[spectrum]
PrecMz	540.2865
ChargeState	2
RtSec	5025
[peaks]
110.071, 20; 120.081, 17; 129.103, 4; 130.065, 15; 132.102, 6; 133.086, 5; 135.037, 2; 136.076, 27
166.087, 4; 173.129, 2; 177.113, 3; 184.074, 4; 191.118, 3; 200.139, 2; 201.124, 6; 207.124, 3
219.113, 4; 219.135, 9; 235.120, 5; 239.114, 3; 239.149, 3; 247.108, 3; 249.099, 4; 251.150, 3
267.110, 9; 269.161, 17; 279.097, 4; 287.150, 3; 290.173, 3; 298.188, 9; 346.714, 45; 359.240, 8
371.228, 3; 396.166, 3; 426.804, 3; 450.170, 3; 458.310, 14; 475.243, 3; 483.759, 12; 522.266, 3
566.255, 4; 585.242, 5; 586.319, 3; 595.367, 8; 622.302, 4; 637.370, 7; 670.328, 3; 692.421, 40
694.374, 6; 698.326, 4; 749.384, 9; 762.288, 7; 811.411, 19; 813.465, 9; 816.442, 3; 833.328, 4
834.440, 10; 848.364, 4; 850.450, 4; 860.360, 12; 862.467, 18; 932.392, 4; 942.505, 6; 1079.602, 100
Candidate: HEFGNILHL, confident, 99%
Mods: none
Chemical formula: C50H74N14O13
Calculated mass: 1078.5560 Da
Precursor mass error: +2.3 ppm
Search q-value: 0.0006
Protein match: Zinc finger protein 182 (ZNF182, P17025)
Species: Homo sapiens
Measured neutral mass: 1078.558 Da
Peak identities: 110.071 is immonium H, 120.081 is immonium F, 132.102 is y1, 239.114 is a2, 249.099 is b2-H2O, 251.150 is y2-H2O, 267.110 is b2, 269.161 is y2, 396.166 is b3-H2O, 585.242 is b5, 670.328 is a6, 698.326 is b6, 811.411 is b7, 813.465 is y7, 942.505 is y8

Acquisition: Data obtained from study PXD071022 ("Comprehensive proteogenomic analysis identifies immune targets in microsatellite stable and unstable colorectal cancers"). The biological source of the sample is Homo sapiens. Sample conditions: material: primary tumor tissue (large intestine); clinical group: colorectal adenocarcinoma; extract: HLA class I peptides (W6/32 immunoprecipitation). Protease treatment was omitted before the peptides were measured. The instrument used was Orbitrap Ascend.